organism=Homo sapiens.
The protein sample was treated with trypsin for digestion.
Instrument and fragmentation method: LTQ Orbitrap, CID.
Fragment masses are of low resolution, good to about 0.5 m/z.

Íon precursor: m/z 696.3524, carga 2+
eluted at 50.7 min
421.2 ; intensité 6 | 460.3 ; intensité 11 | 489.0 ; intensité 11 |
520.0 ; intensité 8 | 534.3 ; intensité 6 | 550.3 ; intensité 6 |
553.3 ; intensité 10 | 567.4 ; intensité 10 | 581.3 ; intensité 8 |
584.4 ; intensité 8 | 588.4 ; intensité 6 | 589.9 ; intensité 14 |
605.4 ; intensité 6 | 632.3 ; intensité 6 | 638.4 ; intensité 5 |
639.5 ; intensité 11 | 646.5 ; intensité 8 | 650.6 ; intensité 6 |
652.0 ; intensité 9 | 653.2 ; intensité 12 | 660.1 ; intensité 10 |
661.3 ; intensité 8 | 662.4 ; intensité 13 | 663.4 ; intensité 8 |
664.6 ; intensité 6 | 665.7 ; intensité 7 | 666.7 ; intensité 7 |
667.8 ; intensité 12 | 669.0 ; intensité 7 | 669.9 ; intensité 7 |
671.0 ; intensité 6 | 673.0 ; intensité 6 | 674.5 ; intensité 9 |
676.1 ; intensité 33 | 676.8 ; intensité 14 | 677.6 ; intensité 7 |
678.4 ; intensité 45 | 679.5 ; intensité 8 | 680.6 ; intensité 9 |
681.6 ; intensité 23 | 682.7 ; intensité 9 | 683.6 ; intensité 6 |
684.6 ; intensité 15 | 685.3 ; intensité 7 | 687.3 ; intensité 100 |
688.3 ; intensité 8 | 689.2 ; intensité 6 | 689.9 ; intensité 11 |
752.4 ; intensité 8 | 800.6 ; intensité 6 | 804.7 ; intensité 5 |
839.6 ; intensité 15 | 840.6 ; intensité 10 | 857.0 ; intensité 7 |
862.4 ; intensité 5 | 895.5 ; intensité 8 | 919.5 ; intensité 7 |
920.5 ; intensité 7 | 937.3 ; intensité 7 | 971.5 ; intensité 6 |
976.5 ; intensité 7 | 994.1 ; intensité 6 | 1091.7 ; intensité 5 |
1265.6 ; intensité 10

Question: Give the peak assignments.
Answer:
ion	m/z
y3 +FVR	421.2
y4 +L	534.3
y5 +F	681.6
y6 +A	752.4
y7 +S	839.6
y8 +H	976.5
y8++	489.0
y9 +D	1091.7
y10++ +S	589.9
y11++ +V	639.5
y12++ +G	667.8
b6	553.3
b10	971.5
p-H2O++	687.3
y5 13C	682.7
y7 13C	840.6

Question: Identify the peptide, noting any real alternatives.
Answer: GGVSDHSAFLFVR [fairly high, 90%]

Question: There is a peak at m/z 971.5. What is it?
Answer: Peak m/z 971.5 -> b10: the first 10 residues (GGVSDHSAFL), charge 1+.

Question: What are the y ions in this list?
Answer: y3, y4, y5, y6, y7, y8, y9, y10, y11 and y12.